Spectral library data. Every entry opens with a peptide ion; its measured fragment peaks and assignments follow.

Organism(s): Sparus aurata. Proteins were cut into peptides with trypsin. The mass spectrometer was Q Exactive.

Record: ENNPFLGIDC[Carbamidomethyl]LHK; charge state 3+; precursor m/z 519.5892
• 110.071; 30 "imm(H)"
• 116.070; 7
• 120.080; 42 "imm(F)"
• 129.065; 8
• 129.102; 15 "y1-H2O"
• 130.086; 12 "y1-NH3"
• 136.075; 19
• 143.081; 4
• 143.117; 15
• 147.112; 21 "y1"
• 149.044; 5
• 156.076; 5
• 157.133; 4
• 161.091; 6
• 167.054; 35
• 169.133; 5
• 171.075; 6
• 171.112; 5
• 173.127; 4
• 175.118; 6
• 181.059; 14
• 183.148; 3
• 189.086; 4
• 195.075; 4
• 197.128; 5
• 198.086; 3
• 199.070; 8
• 201.086; 4
• 201.122; 4
• 208.070; 10
• 209.054; 9
• 212.101; 5
• 215.137; 5
• 216.096; 4 "a2"
• 217.132; 39
• 226.081; 28 "b2-H2O"
• 227.065; 4 "b2-NH3"
• 233.163; 10
• 239.093; 8
• 242.112; 4
• 244.091; 13 "b2"
• 245.127; 31
• 251.149; 4
• 258.107; 4
• 261.158; 4
• 266.159; 13 "y2-H2O"
• 277.091; 5
• 278.075; 5
• 279.145; 4 "y4++"
• 281.049; 6
• 284.170; 19 "y2"
• 294.179; 5
• 295.102; 10
• 299.060; 100
• 300.153; 4
• 323.096; 13
• 325.116; 5
• 336.658; 4 "y5++"
• 337.112; 5
• 340.123; 14 "b3-H2O"
• 342.143; 5
• 344.974; 17
• 358.134; 6 "b3"
• 358.210; 6 "int(PFL)"
• 359.026; 14
• 359.169; 5 "int(NPF)"
• 397.253; 6 "y3"
• 400.544; 4 "y10+++"
• 415.034; 18
• 415.231; 4 "int(PFLG)"
• 421.710; 8 "y7++"
• 427.206; 11
• 428.248; 13
• 478.251; 6 "y8++"
• 484.179; 3
• 526.205; 4 "int(DC[Carbamidomethyl]LH)"
• 539.327; 4
• 551.783; 4 "y9++"
• 557.283; 15 "y4"
• 566.252; 5
• 595.869; 6
• 600.312; 12 "y10++"
• 610.304; 4
• 645.401; 5
• 664.362; 5
• 668.316; 4
• 672.308; 32 "y5"
• 676.303; 4
• 693.929; 4
• 696.308; 8
• 720.292; 6
• 777.449; 4
• 785.392; 7 "y6"
• 809.391; 5
• 824.403; 4 "y7-H2O"
• 827.398; 4
• 842.413; 51 "y7"
• 848.481; 5
• 955.496; 28 "y8"
• 1102.562; 9 "y9"
Posterior probability: 99%

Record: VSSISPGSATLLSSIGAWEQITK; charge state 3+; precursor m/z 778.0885
• 167.081; 15
• 169.096; 13 "b2-H2O"
• 169.133; 34
• 171.112; 10
• 173.128; 25
• 175.118; 31
• 183.112; 11
• 183.149; 39
• 185.091; 12
• 187.071; 15
• 187.107; 26 "b2"
• 187.143; 28
• 197.128; 22
• 199.107; 12
• 199.180; 59
• 200.102; 15
• 200.139; 13
• 201.122; 25
• 211.143; 35
• 212.102; 47
• 213.086; 15
• 215.138; 25
• 219.148; 10
• 226.117; 10
• 226.154; 17
• 227.102; 18
• 227.174; 35
• 228.134; 11
• 229.118; 12
• 233.164; 11
• 242.149; 20
• 243.133; 15
• 244.165; 100
• 248.159; 19 "y2"
• 256.128; 22 "b3-H2O"
• 258.107; 15
• 258.144; 11
• 262.139; 11
• 270.144; 12
• 311.135; 16
• 325.185; 32
• 326.170; 14
• 333.175; 12
• 344.196; 11
• 355.232; 19
• 357.247; 12
• 369.213; 11 "b4-H2O"
• 438.234; 10 "y7++"
• 444.187; 13
• 446.261; 10
• 453.280; 12
• 474.256; 12 "b5"
• 489.300; 11 "y4"
• 493.277; 12
• 507.802; 20
• 508.302; 23
• 618.346; 14 "y5"
• 685.330; 11
• 690.418; 17
• 727.347; 11
• 742.369; 20
• 752.430; 31
• 762.381; 11
• 788.410; 10
• 796.419; 13
• 804.425; 25 "y6"
• 842.368; 18
• 861.498; 12
• 869.433; 16 "b10-H2O"
• 875.460; 23 "y7"
• 876.408; 15
• 883.464; 17
• 887.457; 13 "b10"
• 904.467; 14
• 918.439; 14
• 932.480; 88 "y8"
• 955.454; 19
• 960.486; 14
• 964.424; 17
• 977.457; 26
• 982.519; 14 "b11-H2O"
• 989.515; 17
• 1000.510; 17
• 1001.568; 13
• 1014.594; 33
• 1036.578; 10
• 1041.531; 12
• 1045.551; 20 "y9"
• 1054.045; 14
• 1062.567; 16
• 1090.541; 14
• 1092.479; 13
• 1112.579; 11
• 1129.620; 10
• 1130.630; 14
• 1131.490; 15
• 1132.610; 15 "y10"
• 1201.584; 10
• 1219.630; 22 "y11"
• 1318.660; 21
Posterior probability: 99%

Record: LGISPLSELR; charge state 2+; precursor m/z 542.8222
• 84.045; 8 "imm(E-H2O)"
• 84.081; 11
• 86.097; 100 "imm(L/I)"
• 87.055; 3
• 88.040; 2
• 92.613; 2
• 101.071; 6
• 102.055; 7 "imm(E)"
• 104.053; 3
• 110.071; 7
• 113.071; 1
• 115.086; 1
• 120.080; 18
• 129.065; 1
• 129.102; 15
• 130.086; 5
• 133.043; 1
• 136.075; 12
• 141.102; 1
• 143.117; 3 "a2"
• 144.334; 1
• 147.112; 8
• 155.081; 2
• 157.097; 2 "int(SP-CO)"
• 157.133; 1
• 158.092; 2 "y1-NH3"
• 159.091; 3
• 159.112; 1
• 167.081; 1 "int(SP-H2O)"
• 169.097; 1
• 169.133; 2
• 171.112; 7 "b2"
• 173.092; 2
• 173.128; 3 "int(IS-CO)"
• 175.118; 8 "y1"
• 183.076; 2
• 183.112; 2 "int(IS-H2O)"
• 183.149; 3 "int(PL-CO)"
• 185.091; 1 "int(SP)"
• 185.164; 2
• 186.087; 2
• 186.123; 1
• 187.107; 1
• 191.117; 1
• 196.454; 1
• 199.180; 2
• 200.138; 3
• 201.086; 1
• 201.122; 7 "int(IS)"
• 211.143; 2 "int(PL)"
• 212.102; 2
• 213.086; 1
• 213.159; 1
• 215.138; 2 "int(EL-CO)"
• 217.135; 1
• 226.154; 1
• 227.175; 1
• 228.134; 2
• 229.117; 2
• 233.128; 5
• 240.133; 2 "int(GIS-H2O)"
• 242.149; 1
• 243.133; 3 "int(EL)"
• 244.165; 2
• 258.144; 4 "int(GIS)"
• 260.196; 1
• 261.122; 3
• 271.176; 1 "y2-NH3"
• 282.893; 1
• 284.195; 3 "b3"
• 288.202; 3 "y2"
• 343.208; 2
• 353.218; 2 "b4-H2O"
• 357.709; 8 "y6++"
• 371.227; 2 "b4"
• 401.224; 2 "y7++"
• 442.017; 1
• 457.250; 2
• 504.274; 5 "y4"
• 586.292; 3
• 617.361; 2 "y5"
• 622.352; 1
• 676.322; 3
• 679.864; 1
• 699.377; 2
• 714.411; 21 "y6"
• 716.815; 1
• 737.380; 2
• 801.442; 16 "y7"
• 812.454; 2
• 823.392; 1
• 914.522; 1 "y8"
• 971.548; 5 "y9"
Posterior probability: 99%

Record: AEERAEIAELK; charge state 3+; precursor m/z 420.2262
• 87.055; 6
• 87.100; 12
• 101.071; 10
• 101.107; 6 "imm(K)"
• 102.055; 85 "imm(E)"
• 104.053; 5
• 110.060; 4
• 110.071; 32
• 120.080; 42
• 128.070; 4
• 129.102; 93 "y1-H2O"
• 130.049; 5
• 130.086; 59 "y1-NH3"
• 136.075; 38
• 141.101; 11
• 142.122; 6
• 143.117; 5
• 147.112; 100 "y1"
• 149.023; 10
• 155.081; 27
• 157.133; 4
• 159.076; 6
• 169.096; 13
• 169.133; 9
• 173.091; 83 "a2"
• 173.128; 9
• 175.118; 17
• 178.085; 5
• 183.112; 22
• 185.128; 6
• 185.164; 9
• 187.143; 73
• 191.117; 8
• 197.127; 12
• 201.086; 38 "b2"
• 201.122; 14
• 213.158; 4
• 215.138; 16
• 218.149; 6
• 219.112; 5
• 223.106; 57
• 241.080; 4
• 242.185; 11 "y2-H2O"
• 249.158; 7
• 251.101; 13
• 258.143; 5
• 260.195; 76 "y2"
• 276.154; 4
• 313.683; 58
• 314.168; 6 "int(AEI)"
• 329.194; 4
• 359.202; 6
• 371.227; 11 "y3-H2O"
• 376.217; 12
• 386.200; 4
• 389.237; 6 "y3"
• 423.257; 6
• 430.238; 9
• 458.233; 8 "a4"
• 458.269; 17
• 460.274; 25 "y4"
• 465.272; 8 "y8++"
• 486.228; 18 "b4"
• 489.300; 12
• 512.225; 4
• 520.788; 7 "y9-H2O++"
• 521.289; 7 "y9-H2O++ 13C"
• 529.306; 21
• 529.793; 56 "y9++"
• 557.263; 4 "b5"
• 561.315; 5
• 573.358; 9 "y5"
• 585.308; 9 "y10-H2O++"
• 585.808; 10 "y10-H2O++ 13C"
• 588.368; 24
• 594.313; 40 "y10++"
• 597.260; 5
• 599.310; 6
• 611.337; 12
• 615.269; 9
• 621.307; 10
• 623.300; 8
• 625.290; 26
• 626.356; 44
• 647.320; 5
• 658.312; 7 "a6"
• 670.347; 15
• 686.306; 24 "b6"
• 692.343; 7
• 724.347; 8
• 728.353; 5
• 771.395; 11 "a7"
• 781.379; 8 "b7-H2O"
• 799.389; 50 "b7"
• 884.481; 4
• 900.436; 5
• 910.421; 7
• 912.475; 8
• 928.431; 28
• 1041.514; 6
Posterior probability: 99%

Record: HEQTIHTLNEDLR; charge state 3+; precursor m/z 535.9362
• 111.074; 7
• 113.070; 5
• 115.086; 8
• 120.080; 35
• 127.049; 5
• 129.065; 8
• 129.101; 47
• 130.049; 5
• 130.064; 5
• 130.085; 16
• 136.075; 58
• 138.065; 6
• 143.117; 9
• 147.112; 28
• 157.132; 6
• 158.091; 5 "y1-NH3"
• 159.075; 5
• 159.090; 11
• 167.054; 25
• 169.096; 5
• 171.075; 5
• 171.112; 8
• 173.127; 6
• 175.118; 38 "y1"
• 178.048; 5
• 183.148; 16
• 185.164; 9
• 187.143; 12
• 189.086; 8
• 199.070; 10
• 199.179; 9
• 201.122; 9
• 207.111; 15
• 211.143; 9
• 212.101; 5
• 215.116; 5
• 215.137; 6
• 217.080; 9
• 223.062; 6
• 223.153; 15
• 233.090; 5
• 234.143; 18
• 235.106; 7
• 239.093; 8
• 239.112; 10 "a2"
• 240.132; 6
• 244.164; 8
• 251.148; 11
• 260.195; 6
• 267.106; 16 "b2"
• 271.174; 6 "y2-NH3"
• 278.112; 5
• 288.201; 59 "y2"
• 299.059; 100
• 325.185; 5
• 343.206; 10
• 344.973; 8
• 359.025; 13
• 361.687; 10
• 373.206; 6
• 373.679; 14 "b6++"
• 399.232; 16
• 415.034; 37
• 415.199; 7 "b7-H2O++"
• 424.203; 6 "b7++"
• 478.201; 8 "b4-H2O"
• 489.232; 7
• 496.212; 6 "b4"
• 503.104; 10
• 512.231; 15
• 529.930; 9 "p-H2O+++"
• 530.265; 10 "p-H2O+++ 13C"
• 539.324; 9
• 567.320; 35
• 580.305; 7
• 581.300; 8 "a5"
• 589.304; 18
• 591.283; 12 "b5-H2O"
• 609.295; 14 "b5"
• 638.394; 8
• 646.312; 18 "y5"
• 650.797; 5 "b11-H2O++"
• 659.803; 7 "b11++"
• 666.388; 12
• 685.401; 10
• 722.366; 29
• 732.373; 6
• 733.379; 7
• 735.417; 8
• 759.393; 17 "y6"
• 794.434; 9
• 818.408; 11
• 819.411; 13
• 829.466; 7
• 846.374; 9
• 860.440; 20 "y7"
• 882.460; 8
• 908.479; 5
• 938.435; 7
• 997.503; 7 "y8"
Posterior probability: 99%